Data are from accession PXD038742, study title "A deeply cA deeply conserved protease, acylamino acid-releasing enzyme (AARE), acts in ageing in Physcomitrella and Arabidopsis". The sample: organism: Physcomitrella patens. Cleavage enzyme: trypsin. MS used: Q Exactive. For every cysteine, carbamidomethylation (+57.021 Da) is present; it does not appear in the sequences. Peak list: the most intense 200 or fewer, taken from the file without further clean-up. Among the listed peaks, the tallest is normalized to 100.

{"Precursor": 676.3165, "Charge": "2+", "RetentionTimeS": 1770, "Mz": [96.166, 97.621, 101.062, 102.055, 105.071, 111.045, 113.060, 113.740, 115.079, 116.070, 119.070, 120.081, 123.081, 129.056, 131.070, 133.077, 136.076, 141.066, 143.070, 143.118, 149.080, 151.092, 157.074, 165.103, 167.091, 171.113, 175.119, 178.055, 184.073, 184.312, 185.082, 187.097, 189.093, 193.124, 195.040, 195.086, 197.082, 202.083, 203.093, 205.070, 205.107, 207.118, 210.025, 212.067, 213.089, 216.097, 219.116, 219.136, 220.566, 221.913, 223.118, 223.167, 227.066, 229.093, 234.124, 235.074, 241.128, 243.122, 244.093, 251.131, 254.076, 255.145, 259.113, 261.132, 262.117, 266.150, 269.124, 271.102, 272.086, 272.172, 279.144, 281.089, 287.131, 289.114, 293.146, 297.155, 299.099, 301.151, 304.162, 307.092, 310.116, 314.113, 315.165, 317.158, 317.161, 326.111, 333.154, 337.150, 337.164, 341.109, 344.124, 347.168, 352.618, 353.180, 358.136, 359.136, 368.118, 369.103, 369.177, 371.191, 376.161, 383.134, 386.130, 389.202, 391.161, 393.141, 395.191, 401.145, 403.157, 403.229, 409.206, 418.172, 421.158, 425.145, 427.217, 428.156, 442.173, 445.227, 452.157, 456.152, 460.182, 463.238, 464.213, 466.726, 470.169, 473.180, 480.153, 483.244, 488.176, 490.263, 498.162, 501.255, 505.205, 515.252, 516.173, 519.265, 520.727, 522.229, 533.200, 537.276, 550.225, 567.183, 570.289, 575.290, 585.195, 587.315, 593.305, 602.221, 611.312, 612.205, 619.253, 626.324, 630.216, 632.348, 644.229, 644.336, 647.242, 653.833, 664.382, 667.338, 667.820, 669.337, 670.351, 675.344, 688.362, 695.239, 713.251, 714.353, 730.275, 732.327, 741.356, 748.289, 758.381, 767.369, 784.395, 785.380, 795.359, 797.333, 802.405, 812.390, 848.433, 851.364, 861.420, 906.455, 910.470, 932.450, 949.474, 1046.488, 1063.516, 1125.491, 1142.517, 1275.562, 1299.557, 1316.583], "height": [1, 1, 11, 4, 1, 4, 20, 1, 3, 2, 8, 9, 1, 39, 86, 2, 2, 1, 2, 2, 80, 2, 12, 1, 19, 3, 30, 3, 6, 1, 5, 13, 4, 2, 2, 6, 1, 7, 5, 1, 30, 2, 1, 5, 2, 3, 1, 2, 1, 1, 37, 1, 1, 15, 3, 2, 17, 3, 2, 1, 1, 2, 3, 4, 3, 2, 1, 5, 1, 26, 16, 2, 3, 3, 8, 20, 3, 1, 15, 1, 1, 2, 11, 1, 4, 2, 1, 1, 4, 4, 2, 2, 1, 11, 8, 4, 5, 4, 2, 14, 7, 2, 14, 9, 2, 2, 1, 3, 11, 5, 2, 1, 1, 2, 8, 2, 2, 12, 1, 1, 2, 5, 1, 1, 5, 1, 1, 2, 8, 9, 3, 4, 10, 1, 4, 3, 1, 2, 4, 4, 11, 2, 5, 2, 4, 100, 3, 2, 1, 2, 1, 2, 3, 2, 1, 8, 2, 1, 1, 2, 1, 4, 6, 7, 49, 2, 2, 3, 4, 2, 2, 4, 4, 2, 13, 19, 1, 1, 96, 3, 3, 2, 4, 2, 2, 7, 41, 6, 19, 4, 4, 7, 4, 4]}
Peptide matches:
  SSNNFNTPSVER | almost certain
Mods: none
Matched intensity: 36%
Cleavages seen: 9 of 11
Fragment ions: y1 at 175.119 | y2 at 304.162 | y3 at 403.229 | y4 at 490.263 | y5 at 587.315 | y6 at 688.362 | y7 at 802.405 | y8 at 949.474 | y9 at 1063.516 | b3 at 289.114 | b4 at 403.157 | b5 at 550.225 | y5-NH3 at 570.289 | y6-H2O at 670.351 | y7-H2O at 784.395 | y7-NH3 at 785.380 | y8-NH3 at 932.450 | y8-NH3++ at 466.726 | y9-NH3 at 1046.488 | b3-H2O at 271.102 | b3-NH3 at 272.086 | b4-NH3 at 386.130 | b5-NH3 at 533.200 | b6-NH3 at 647.242 | b7-NH3 at 748.289 | a5 at 522.229 | int NNF at 376.161 | immonium E at 102.055 | immonium F at 120.081